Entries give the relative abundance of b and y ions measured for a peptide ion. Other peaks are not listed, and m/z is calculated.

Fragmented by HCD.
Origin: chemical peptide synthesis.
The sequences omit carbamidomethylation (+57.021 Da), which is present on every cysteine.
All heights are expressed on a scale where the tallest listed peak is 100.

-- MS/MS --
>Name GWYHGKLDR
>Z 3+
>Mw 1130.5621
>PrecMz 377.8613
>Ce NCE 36
M/Z & rel_int % & label \\
175.119 & 49 & y1 \\
244.108 & 10 & b2 \\
290.146 & 10 & y2 \\
294.677 & 2 & y5++ \\
301.130 & 41 & b5++ \\
363.206 & 52 & y6++ \\
403.230 & 18 & y3 \\
444.738 & 4 & y7++ \\
531.325 & 13 & y4 \\
588.346 & 100 & y5 \\
725.405 & 8 & y6 \\
888.469 & 1 & y7 \\

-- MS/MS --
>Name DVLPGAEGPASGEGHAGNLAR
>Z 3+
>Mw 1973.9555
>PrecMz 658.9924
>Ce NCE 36
M/Z & rel_int % & label \\
175.119 & 21 & y1 \\
215.103 & 100 & b2 \\
246.156 & 9 & y2 \\
328.187 & 8 & b3 \\
359.240 & 6 & y3 \\
369.704 & 13 & y7++ \\
398.215 & 12 & y8++ \\
462.736 & 2 & y9++ \\
473.283 & 6 & y4 \\
491.247 & 10 & y10++ \\
530.305 & 45 & y5 \\
534.763 & 29 & y11++ \\
570.281 & 11 & y12++ \\
601.342 & 62 & y6 \\
618.808 & 53 & y13++ \\
647.318 & 69 & y14++ \\
687.818 & 1 & b15++ \\
711.840 & 18 & y15++ \\
738.401 & 19 & y7 \\
747.358 & 14 & y16++ \\
775.869 & 27 & y17++ \\
795.422 & 41 & y8 \\
824.395 & 40 & y18++ \\
880.937 & 1 & y19++ \\
924.465 & 11 & y9 \\
981.486 & 39 & y10 \\
1051.505 & 4 & b12 \\
1068.518 & 37 & y11 \\
1139.555 & 13 & y12 \\
1236.608 & 25 & y13 \\
1293.629 & 25 & y14 \\
1422.672 & 4 & y15 \\
1493.709 & 2 & y16 \\
1550.731 & 3 & y17 \\

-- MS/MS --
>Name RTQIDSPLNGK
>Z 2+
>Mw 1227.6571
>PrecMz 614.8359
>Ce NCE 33
M/Z & rel_int % & label \\
147.113 & 12 & y1 \\
204.134 & 35 & y2 \\
258.156 & 2 & b2 \\
307.666 & 2 & b5++ \\
318.177 & 26 & y3 \\
351.182 & 3 & b6++ \\
386.215 & 5 & b3 \\
399.709 & 2 & b7++ \\
431.261 & 2 & y4 \\
499.299 & 6 & b4 \\
528.314 & 9 & y5 \\
541.783 & 5 & b10++ \\
614.326 & 60 & b5 \\
615.346 & 100 & y6 \\
701.358 & 46 & b6 \\
730.373 & 3 & y7 \\
798.410 & 2 & b7 \\
843.457 & 1 & y8 \\
911.495 & 36 & b8 \\
1025.537 & 23 & b9 \\
1082.559 & 10 & b10 \\

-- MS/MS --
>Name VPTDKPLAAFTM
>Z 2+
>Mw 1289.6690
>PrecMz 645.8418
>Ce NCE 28
M/Z & rel_int % & label \\
150.058 & 25 & y1 \\
197.128 & 17 & b2 \\
251.106 & 100 & y2 \\
298.176 & 4 & b3 \\
398.174 & 12 & y3 \\
411.740 & 2 & b8++ \\
413.203 & 5 & b4 \\
447.258 & 12 & b9++ \\
469.212 & 2 & y4 \\
520.792 & 23 & b10++ \\
541.298 & 7 & b5 \\
571.316 & 24 & b11++ \\
596.308 & 63 & y11++ \\
750.385 & 4 & y7 \\
751.435 & 5 & b7 \\
822.472 & 10 & b8 \\
878.480 & 2 & y8 \\
893.509 & 24 & b9 \\
993.507 & 4 & y9 \\
1040.578 & 33 & b10 \\
1094.555 & 15 & y10 \\
1141.625 & 6 & b11 \\
1191.608 & 6 & y11 \\

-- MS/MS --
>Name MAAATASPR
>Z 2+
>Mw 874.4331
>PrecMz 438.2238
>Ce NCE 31
M/Z & rel_int % & label \\
175.119 & 16 & y1 \\
203.085 & 56 & b2 \\
266.148 & 2 & y5++ \\
272.172 & 8 & y2 \\
274.122 & 39 & b3 \\
345.159 & 2 & b4 \\
359.204 & 17 & y3 \\
430.241 & 35 & y4 \\
531.289 & 62 & y5 \\
602.326 & 57 & y6 \\
673.363 & 100 & y7 \\
744.400 & 47 & y8 \\

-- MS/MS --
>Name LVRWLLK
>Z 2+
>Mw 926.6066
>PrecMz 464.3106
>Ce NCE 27
M/Z & rel_int % & label \\
147.113 & 59 & y1 \\
213.160 & 4 & b2 \\
260.197 & 24 & y2 \\
334.716 & 6 & b5++ \\
369.261 & 7 & b3 \\
373.281 & 2 & y3 \\
391.258 & 2 & b6++ \\
407.769 & 4 & y6++ \\
555.340 & 8 & b4 \\
559.360 & 3 & y4 \\
668.424 & 66 & b5 \\
715.461 & 16 & y5 \\
781.508 & 100 & b6 \\
814.530 & 6 & y6 \\